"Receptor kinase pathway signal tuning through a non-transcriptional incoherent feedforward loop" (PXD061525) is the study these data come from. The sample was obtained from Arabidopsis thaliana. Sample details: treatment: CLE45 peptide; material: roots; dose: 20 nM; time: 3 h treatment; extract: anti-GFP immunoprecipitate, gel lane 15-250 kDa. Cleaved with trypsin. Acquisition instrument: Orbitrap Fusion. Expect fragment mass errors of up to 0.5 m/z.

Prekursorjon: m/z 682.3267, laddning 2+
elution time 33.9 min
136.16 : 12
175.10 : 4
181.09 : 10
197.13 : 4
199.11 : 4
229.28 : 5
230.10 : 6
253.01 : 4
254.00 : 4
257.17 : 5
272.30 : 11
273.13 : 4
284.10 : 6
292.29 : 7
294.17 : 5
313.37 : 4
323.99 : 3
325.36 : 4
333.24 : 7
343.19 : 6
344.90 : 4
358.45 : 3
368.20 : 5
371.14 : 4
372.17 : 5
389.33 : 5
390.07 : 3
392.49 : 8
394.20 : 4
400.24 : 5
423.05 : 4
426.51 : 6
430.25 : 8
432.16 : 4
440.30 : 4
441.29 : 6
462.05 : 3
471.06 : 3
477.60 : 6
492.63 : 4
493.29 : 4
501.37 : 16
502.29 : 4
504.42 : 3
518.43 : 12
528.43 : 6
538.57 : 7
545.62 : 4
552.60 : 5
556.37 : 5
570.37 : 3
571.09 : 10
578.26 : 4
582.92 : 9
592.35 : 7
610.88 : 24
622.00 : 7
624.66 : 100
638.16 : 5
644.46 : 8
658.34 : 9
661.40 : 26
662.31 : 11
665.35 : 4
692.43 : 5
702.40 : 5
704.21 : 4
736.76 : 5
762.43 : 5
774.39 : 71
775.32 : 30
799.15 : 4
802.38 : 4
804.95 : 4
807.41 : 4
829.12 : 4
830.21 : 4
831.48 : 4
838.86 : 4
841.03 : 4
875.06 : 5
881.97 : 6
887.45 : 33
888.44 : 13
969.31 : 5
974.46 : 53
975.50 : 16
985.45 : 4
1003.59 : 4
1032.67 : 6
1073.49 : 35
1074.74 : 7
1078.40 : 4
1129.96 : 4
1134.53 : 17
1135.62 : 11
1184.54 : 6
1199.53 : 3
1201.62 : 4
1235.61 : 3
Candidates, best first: {"GATC(+57.02)SIIC(+57.02)TQPR": 0.99}
Mods: carbamidomethylation on C4 and carbamidomethylation on C8
Chemical formula: C54H94N18O19S2
Theoretical neutral mass: 1362.6384 Da
Error: +0.3 ppm
Intensity explained: 37%
Bonds covered: 10 of 11
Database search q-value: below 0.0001
Measured neutral mass: 1362.639 Da
Order not shown by the fragments: G1-A2
Peak assignments:
mz,ion
175.10,y1
230.10,b3
272.30,y2
372.17,b4-H2O
390.07,b4
400.24,y3
501.37,y4
502.29,y4 M+1
661.40,y5
662.31,y5 M+1
774.39,y6
775.32,y6 M+1
887.45,y7
888.44,y7 M+1
974.46,y8
975.50,y8 M+1
1134.53,y9
1135.62,y9 M+1
1235.61,y10